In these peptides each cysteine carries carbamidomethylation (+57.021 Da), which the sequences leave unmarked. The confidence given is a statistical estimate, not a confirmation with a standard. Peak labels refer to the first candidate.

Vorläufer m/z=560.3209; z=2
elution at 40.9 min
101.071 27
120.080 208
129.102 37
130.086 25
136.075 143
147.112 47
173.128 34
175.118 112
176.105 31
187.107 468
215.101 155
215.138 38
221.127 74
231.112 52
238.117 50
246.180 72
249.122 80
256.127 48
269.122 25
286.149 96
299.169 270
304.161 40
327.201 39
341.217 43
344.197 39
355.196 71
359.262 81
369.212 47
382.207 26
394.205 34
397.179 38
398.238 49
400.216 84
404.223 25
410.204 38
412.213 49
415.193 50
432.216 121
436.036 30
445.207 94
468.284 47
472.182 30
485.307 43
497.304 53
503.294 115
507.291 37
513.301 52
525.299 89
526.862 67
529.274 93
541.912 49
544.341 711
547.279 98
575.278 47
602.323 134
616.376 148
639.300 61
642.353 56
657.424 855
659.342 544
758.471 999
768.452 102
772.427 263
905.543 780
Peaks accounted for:
147.112,y1+
246.180,y2+
359.262,y3+
544.341,y5+
657.424,y6+
758.471,y7+
905.543,y8+
215.101,b2+
129.102,y1-H2O+
130.086,y1-NH3+
445.207,b4-H2O+
187.107,a2+
215.138,int. TI
221.127,int. FT-CO
231.112,int. FT-H2O
249.122,int. FT
299.169,int. IGQ
341.217,int. QIV
398.238,int. GQIV
400.216,int. TIGQ
101.071,imm. Q
120.080,imm. F
Top hit: DVFTIGQIVK
How sure: 0.99
Chemical formula: C52H86N12O15 | Theoretical neutral mass: 1118.6336 Da | Explained intensity: 61% | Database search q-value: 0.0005 | Protein: S1 motif domain-containing protein (PPAR00522_LOCUS9000, A0A7S0UUT8) | Observed mass: 1118.627 Da

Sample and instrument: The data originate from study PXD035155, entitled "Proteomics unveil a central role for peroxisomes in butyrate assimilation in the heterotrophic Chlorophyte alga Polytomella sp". organism=Polytomella sp. SAG 198.80. Cleavage enzyme: trypsin. MS instrument: Q Exactive HF.